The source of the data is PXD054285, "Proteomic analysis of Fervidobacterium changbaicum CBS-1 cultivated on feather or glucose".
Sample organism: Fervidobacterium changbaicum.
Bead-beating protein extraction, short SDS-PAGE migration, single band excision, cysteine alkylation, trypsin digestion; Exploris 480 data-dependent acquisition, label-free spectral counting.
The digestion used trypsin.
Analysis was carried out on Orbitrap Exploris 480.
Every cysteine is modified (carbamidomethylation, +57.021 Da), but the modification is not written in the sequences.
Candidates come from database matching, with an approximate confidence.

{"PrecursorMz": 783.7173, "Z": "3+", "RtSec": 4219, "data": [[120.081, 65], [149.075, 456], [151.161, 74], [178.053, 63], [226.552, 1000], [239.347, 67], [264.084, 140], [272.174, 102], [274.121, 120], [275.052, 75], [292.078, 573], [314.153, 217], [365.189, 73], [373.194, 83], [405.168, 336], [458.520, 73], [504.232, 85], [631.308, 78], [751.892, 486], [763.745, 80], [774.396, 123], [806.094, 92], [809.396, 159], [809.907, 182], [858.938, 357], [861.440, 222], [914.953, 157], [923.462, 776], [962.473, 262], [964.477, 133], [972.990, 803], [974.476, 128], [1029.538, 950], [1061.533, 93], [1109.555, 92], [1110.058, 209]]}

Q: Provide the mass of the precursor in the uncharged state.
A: It is 2348.130 Da, since (m/z − 1.00728) × 3 gives that value.

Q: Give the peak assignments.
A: 272.174: y2, 774.396: y6, 962.473: y8, 1061.533: y9, 751.892: y13 2+, 809.396: y14 2+, 858.938: y15 2+, 923.462: y16 2+, 972.990: y17 2+, 1029.538: y18 2+, 1109.555: y19 2+, 292.078: b2, 405.168: b3, 504.232: b4, 914.953: y16-NH3 2+, 964.477: y17-NH3 2+, 264.084: a2, 274.121: int CL, 1110.058: y19 2+ isotope

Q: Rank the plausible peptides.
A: MCLVEVDGRDIVTSCTLQPR [99%]